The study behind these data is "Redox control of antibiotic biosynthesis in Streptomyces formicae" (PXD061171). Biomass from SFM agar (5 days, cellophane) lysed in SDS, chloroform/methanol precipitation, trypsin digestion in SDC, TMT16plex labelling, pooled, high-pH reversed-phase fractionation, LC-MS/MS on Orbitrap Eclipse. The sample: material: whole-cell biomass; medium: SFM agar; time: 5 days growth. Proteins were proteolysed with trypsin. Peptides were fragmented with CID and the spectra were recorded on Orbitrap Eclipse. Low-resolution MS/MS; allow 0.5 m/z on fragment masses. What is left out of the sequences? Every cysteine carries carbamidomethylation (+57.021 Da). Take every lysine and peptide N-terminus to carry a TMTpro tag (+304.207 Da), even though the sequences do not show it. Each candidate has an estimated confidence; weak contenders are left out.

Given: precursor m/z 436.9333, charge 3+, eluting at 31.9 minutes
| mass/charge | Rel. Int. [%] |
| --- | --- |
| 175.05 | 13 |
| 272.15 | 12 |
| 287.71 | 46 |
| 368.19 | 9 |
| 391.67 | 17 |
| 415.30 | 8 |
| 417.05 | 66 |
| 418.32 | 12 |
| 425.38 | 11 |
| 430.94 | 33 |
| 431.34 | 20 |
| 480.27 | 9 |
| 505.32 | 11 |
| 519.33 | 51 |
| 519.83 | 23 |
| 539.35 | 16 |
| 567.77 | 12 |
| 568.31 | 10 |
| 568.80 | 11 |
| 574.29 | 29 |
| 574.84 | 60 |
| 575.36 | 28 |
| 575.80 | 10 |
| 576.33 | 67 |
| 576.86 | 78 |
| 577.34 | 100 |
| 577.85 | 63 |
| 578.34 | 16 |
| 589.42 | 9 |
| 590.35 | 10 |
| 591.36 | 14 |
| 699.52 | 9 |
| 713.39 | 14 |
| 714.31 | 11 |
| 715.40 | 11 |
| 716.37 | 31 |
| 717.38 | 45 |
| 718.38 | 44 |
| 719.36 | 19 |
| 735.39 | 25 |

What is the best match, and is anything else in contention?
IRPSAAHPR (95%)

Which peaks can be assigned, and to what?
175.05 y1 | 272.15 y2 | 287.71 b2^2 | 368.19 y7^2 | 415.30 b5^2 | 418.32 b1 | 430.94 precursor-H2O^3 | 480.27 y4 | 519.33 b7^2 | 567.77 b8^2 | 574.29 b2 | 735.39 y7